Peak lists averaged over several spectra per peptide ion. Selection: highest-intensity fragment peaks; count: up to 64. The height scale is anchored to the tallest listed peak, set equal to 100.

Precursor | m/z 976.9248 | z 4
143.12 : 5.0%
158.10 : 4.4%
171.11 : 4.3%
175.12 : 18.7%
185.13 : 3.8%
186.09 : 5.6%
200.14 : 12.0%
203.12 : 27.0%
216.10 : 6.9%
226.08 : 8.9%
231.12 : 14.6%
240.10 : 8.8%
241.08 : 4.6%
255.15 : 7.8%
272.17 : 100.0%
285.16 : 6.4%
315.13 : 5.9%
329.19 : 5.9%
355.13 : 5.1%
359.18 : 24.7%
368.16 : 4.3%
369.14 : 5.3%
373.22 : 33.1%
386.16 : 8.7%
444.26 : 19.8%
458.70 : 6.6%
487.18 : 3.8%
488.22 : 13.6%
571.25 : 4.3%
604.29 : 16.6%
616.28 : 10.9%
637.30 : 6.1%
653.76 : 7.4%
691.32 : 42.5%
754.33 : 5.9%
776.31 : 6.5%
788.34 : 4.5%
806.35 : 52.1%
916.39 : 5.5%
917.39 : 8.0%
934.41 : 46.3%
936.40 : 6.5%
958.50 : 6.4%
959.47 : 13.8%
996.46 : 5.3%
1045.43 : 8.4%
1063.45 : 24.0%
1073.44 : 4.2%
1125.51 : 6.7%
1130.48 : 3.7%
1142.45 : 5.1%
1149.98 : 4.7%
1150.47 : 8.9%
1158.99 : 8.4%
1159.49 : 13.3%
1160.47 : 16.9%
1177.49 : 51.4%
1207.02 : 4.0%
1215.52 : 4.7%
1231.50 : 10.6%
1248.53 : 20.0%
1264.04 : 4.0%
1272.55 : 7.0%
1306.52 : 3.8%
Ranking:
* MVQEQC[Carbamidomethyl]C[Carbamidomethyl]QNQLEELHC[Carbamidomethyl]ATGINLANEQDSC[Carbamidomethyl]ATPR	very high, 99%
Theoretical neutral mass: 3903.6703 Da
Cleavages seen: 20 of 32
Order taken from the database: M1-V2, C7-T18
Marked peaks:
int. GI-CO	143.12
int. GI	171.11
y1	175.12
int. LA	185.13
int. AN	186.09
a2	203.12
b2	231.12
y2-NH3	255.15
y2	272.17
int. GIN	285.16
int. ANE	315.13
b3	359.18
int. HC[Carbamidomethyl]A	369.14
y3	373.22
y4	444.26
y8-H2O++	458.70
int. NEQD	487.18
b4	488.22
y5	604.29
b5	616.28
y6	691.32
b6	776.31
y7-H2O	788.34
y7	806.35
y8-H2O	916.39
y8-NH3	917.39
y8	934.41
y9-H2O	1045.43
y9	1063.45
b18++	1130.48
b19-H2O++	1149.98
b19-NH3++	1150.47
b19++	1158.99
y10-H2O	1159.49
y10	1177.49
b20-NH3++	1207.02
b20++	1215.52
y11-NH3	1231.50
y11	1248.53
b21-NH3++	1264.04
b21++	1272.55

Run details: Species sampled: Escherichia coli. Fragmentation was done with HCD.